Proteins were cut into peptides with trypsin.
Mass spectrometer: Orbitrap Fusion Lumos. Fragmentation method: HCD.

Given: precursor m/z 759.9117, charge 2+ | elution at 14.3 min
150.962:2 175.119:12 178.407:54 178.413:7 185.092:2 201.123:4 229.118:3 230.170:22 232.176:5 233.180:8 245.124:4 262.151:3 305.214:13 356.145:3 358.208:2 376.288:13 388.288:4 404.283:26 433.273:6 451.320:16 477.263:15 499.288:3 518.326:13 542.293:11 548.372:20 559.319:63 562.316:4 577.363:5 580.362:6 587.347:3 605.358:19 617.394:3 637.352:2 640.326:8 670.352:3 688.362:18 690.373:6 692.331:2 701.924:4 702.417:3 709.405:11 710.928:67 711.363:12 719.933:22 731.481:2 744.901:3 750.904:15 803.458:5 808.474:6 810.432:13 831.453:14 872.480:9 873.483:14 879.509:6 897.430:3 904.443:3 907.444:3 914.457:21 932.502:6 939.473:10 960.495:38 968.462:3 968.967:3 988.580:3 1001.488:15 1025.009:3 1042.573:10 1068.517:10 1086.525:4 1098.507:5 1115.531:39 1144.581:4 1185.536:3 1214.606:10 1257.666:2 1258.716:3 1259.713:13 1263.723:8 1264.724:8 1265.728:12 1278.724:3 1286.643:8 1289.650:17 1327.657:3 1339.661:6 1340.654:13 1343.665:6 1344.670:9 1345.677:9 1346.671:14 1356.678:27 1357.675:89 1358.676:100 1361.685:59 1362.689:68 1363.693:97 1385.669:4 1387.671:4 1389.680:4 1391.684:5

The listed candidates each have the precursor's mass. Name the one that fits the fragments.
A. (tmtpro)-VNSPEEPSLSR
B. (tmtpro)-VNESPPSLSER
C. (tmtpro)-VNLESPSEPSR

The peptide is (tmtpro)-VNSPEEPSLSR (A).

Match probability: 0.99
Ion assignments: 175.12 (y1), 262.15 (y2), 559.32 (y5), 688.36 (y6), 914.46 (y8), 1001.49 (y9), 1115.53 (y10), 404.28 (b1), 518.33 (b2), 605.36 (b3), 702.42 (b4), 831.45 (b5), 960.50 (b6), 1144.58 (b8), 1257.67 (b9), 245.12 (y2-NH3), 358.21 (y3-NH3), 542.29 (y5-NH3), 670.35 (y6-H2O), 897.43 (y8-NH3), 1098.51 (y10-NH3), 587.35 (b3-H2O), 1327.66 (b10-NH3), 376.29 (a1), 577.36 (a3), 803.46 (a5), 932.50 (a6), 750.90 (precursor-H2O++), 356.15 (internal PEE), 305.21 (whole tag)